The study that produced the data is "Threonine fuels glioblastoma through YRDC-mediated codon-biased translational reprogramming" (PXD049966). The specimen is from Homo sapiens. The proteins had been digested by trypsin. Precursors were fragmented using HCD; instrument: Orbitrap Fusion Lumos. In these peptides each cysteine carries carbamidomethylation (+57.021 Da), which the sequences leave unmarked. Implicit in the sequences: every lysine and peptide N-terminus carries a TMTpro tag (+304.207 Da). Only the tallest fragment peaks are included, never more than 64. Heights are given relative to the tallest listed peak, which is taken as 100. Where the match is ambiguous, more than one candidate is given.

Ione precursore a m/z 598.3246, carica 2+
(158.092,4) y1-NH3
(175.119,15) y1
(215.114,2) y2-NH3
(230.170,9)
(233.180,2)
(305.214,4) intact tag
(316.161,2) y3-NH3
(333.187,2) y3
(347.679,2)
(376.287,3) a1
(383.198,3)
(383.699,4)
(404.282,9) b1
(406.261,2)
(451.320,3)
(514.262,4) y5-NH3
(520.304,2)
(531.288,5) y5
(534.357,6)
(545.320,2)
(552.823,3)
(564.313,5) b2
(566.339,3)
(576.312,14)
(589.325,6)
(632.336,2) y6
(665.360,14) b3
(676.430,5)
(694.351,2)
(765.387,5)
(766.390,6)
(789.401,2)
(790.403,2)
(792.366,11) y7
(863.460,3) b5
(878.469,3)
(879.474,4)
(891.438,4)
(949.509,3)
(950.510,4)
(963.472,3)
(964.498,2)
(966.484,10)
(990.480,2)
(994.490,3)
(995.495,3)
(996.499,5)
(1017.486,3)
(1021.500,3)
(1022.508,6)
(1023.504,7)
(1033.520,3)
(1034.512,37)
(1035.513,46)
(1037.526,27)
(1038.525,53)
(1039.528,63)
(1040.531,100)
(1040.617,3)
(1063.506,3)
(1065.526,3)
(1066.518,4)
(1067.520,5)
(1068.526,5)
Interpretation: VCTPTTGR, 99%
Molecular formula: C43[13C]7H87N13[15N]2O16S
Error: -0.4 ppm
Bond coverage: 5 of 7
Source protein: tRNA (guanine(6)-N(2))-methyltransferase THUMP3 (THUMPD3, Q9BV44)
Residues whose order the peaks leave open: P4-T5, T6-G7
Likely also present: TCQALAAR, charge 2, m/z 597.83; its peaks: b3 694.351, b4 765.387, y7 789.401, b5 878.469, b6 949.509